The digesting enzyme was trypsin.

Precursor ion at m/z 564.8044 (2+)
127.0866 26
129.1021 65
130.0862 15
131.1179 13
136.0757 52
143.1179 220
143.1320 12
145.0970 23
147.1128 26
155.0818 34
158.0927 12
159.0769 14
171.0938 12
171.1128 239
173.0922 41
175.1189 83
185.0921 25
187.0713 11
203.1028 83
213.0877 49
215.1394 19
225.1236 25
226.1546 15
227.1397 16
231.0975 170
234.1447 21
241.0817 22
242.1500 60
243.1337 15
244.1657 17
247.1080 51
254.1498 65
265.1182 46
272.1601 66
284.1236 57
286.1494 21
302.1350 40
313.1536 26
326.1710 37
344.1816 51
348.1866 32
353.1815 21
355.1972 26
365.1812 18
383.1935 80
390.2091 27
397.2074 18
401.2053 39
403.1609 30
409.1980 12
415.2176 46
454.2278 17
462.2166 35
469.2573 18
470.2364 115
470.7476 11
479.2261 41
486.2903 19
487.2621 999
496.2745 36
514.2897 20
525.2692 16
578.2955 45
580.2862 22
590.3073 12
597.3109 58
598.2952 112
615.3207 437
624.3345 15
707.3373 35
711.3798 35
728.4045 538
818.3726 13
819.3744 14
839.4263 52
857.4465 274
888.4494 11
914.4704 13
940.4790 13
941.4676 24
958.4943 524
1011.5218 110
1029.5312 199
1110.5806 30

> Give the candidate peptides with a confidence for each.
VATELQPSQR
Confidence: very strong
Next best: none in contention

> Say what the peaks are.
143.1179 a2 | 145.0970 int(AT-CO) | 155.0818 int(AT-H2O) | 158.0927 y1-NH3 | 171.1128 b2 | 173.0922 int(AT) | 175.1189 y1 | 185.0921 int(PS) | 203.1028 int(TE-CO) | 213.0877 int(TE-H2O) | 215.1394 int(EL-CO) | 225.1236 int(EL-H2O) | 231.0975 int(TE) | 242.1500 int(LQ) | 243.1337 int(EL) | 244.1657 a3 | 254.1498 b3-H2O | 272.1601 b3 | 284.1236 int(ATE-H2O) | 286.1494 y2-NH3 | 302.1350 int(ATE) | 326.1710 int(TEL-H2O) | 344.1816 int(TEL) | 383.1935 b4-H2O | 390.2091 y3 | 401.2053 b4 | 415.2176 int(ATEL) | 470.2364 y4-NH3 | 470.7476 y8-H2O++ | 486.2903 a5 | 487.2621 y4 | 496.2745 b5-H2O | 514.2897 b5 | 597.3109 y5-H2O | 598.2952 y5-NH3 | 615.3207 y5 | 624.3345 b6-H2O | 711.3798 y6-NH3 | 728.4045 y6 | 857.4465 y7 | 940.4790 y8-H2O | 941.4676 y8-NH3 | 958.4943 y8 | 1011.5218 y9-H2O | 1029.5312 y9
Probable co-eluting peptide: EYQEVMNSK, 2+, precursor 564.26. Ions: 147.1128 y1 | 234.1447 y2 | 348.1866 y3 | 479.2261 y4 | 578.2955 y5 | 707.3373 y6